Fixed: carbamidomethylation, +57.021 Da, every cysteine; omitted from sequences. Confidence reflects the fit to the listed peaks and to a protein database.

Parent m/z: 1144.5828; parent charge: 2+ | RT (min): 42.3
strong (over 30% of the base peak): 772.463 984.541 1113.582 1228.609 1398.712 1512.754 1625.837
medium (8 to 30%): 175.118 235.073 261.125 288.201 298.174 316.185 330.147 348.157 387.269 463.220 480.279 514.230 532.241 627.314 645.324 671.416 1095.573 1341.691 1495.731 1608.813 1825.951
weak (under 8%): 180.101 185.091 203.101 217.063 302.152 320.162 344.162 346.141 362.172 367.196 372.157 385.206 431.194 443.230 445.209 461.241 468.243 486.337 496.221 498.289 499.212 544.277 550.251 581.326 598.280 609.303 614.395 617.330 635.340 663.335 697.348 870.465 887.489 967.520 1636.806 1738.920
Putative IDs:
#1 TTIM[Oxidation]SIINGLDEPDTGQVVLR (99%)
Elemental formula: C97H166N26O35S | Mass error: -9.6 ppm | Share of listed intensity explained: 87% | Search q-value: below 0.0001
Peak annotations:
175.118	y(1)
185.091	b(2)-H2O
203.101	b(2)
217.063	int M[Oxidation]S-H2O
235.073	int M[Oxidation]S
261.125	int IM[Oxidation]
288.201	y(2)
298.174	b(3)-H2O
316.185	b(3)
330.147	int IM[Oxidation]S-H2O
344.162	int TIM[Oxidation]-H2O
348.157	int IM[Oxidation]S
362.172	int TIM[Oxidation]
387.269	y(3)
445.209	b(4)-H2O
461.241	int IM[Oxidation]SI
463.220	b(4)
486.337	y(4)
499.212	int PDTGQ
532.241	b(5)-H2O
550.251	b(5)
598.280	int PDTGQV
614.395	y(5)
635.340	a(6)
645.324	b(6)-H2O
663.335	b(6)
671.416	y(6)
772.463	y(7)
870.465	y(8)-NH3
887.489	y(8)
967.520	y(9)-NH3
984.541	y(9)
1095.573	y(10)-H2O
1113.582	y(10)
1228.609	y(11)
1341.691	y(12)
1398.712	y(13)
1495.731	y(14)-NH3
1512.754	y(14)
1608.813	y(15)-NH3
1625.837	y(15)
1738.920	y(16)
1825.951	y(17)

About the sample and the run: Sample organism: Flavobacterium johnsoniae UW101. Recorded for this sample: strain: UW101; material: soluble fraction; extract: SDS-PAGE gel bands, trypsin digest. Peptides were generated by digestion with trypsin. For these measurements the instrument was Orbitrap Fusion Lumos.